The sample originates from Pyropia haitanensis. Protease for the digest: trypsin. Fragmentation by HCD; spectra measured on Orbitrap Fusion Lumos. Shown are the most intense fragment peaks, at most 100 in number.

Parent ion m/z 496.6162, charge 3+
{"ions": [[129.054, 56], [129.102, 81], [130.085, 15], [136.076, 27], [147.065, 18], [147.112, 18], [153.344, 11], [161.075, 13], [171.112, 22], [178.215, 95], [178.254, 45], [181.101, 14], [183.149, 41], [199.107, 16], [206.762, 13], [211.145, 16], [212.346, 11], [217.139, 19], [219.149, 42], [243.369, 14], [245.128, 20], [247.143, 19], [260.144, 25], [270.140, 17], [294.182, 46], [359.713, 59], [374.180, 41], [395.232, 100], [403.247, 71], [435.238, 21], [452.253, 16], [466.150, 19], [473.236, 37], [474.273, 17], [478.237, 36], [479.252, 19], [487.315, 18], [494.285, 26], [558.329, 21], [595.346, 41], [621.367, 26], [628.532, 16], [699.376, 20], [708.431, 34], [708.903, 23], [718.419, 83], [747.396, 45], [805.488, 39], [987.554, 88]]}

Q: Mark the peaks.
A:
y1 +K: 147.112
y5: 621.367
y6 +P: 718.419
y6 2+: 359.713
y7 2+ +A: 395.232
y9 +PT: 987.554
y9 2+: 494.285
y10 2+ +K: 558.329
y13 2+ +GIM: 708.903
y1-H2O: 129.102
y1-NH3: 130.085

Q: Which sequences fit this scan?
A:
1. AGIMKPTAPFEVVK, probability 0.99

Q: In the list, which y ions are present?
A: y1, y5, y6, y7, y9, y10 and y13.

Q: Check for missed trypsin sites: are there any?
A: It has none.

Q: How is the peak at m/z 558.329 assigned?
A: You are looking at y10 2+ at m/z 558.329, which corresponds to the last 10 residues (KPTAPFEVVK), charge 2+.